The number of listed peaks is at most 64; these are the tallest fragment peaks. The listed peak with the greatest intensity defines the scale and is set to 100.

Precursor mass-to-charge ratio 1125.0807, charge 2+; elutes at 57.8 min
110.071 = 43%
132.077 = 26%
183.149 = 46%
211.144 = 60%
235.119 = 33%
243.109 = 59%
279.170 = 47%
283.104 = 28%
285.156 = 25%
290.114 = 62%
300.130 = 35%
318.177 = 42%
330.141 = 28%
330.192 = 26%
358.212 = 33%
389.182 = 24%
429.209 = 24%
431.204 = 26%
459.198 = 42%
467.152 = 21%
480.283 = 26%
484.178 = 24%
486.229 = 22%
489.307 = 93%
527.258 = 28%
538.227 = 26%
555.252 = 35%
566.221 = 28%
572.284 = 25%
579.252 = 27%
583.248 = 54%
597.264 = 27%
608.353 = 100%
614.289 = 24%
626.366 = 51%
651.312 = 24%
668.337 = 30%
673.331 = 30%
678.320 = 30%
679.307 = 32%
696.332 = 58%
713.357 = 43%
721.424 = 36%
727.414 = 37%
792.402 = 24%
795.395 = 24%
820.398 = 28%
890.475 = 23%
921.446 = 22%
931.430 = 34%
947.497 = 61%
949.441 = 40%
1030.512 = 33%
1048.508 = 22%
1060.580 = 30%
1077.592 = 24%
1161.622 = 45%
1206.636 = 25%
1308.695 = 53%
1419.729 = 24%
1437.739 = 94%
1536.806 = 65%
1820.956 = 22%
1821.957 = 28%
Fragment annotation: 279.170 y_2, 489.307 y_4, 626.366 y_5, 727.414 y_6, 890.475 y_7, 947.497 y_8, 1060.580 y_9, 1161.622 y_10, 1308.695 y_11, 1437.739 y_12, 1536.806 y_13, 1820.956 y_16, 429.209 b_4, 486.229 b_5, 713.357 b_7, 1419.729 y_12-H2O, 583.248 b_6-NH3, 696.332 b_7-NH3, 795.395 b_8-NH3, 285.156 GNL internal, 300.130 NQG internal, 330.141 SNQ internal, 358.212 PIF internal, 459.198 GYTH internal, 110.071 H immonium, 1821.957 y_16 M+1
Possible sequences:
- VSNQGNLVEFTLGYTHPIFL	very high, 99%
Elemental formula: C105H157N25O30 | Theoretical neutral mass: 2248.1528 Da | Precursor mass error: -2.7 ppm | Cleavage: one end was not made by the enzyme

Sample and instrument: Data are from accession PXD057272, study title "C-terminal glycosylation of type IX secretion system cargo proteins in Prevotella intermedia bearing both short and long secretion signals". Derived from Prevotella intermedia ATCC 25611 = DSM 20706. Conditions of this sample: strain: ATCC 25611; medium: brain-heart infusion and tryptic soy broth with hemin, vitamin K and cysteine; time: 24 h growth. Proteins were proteolysed with trypsin. The instrument was Orbitrap Fusion Lumos.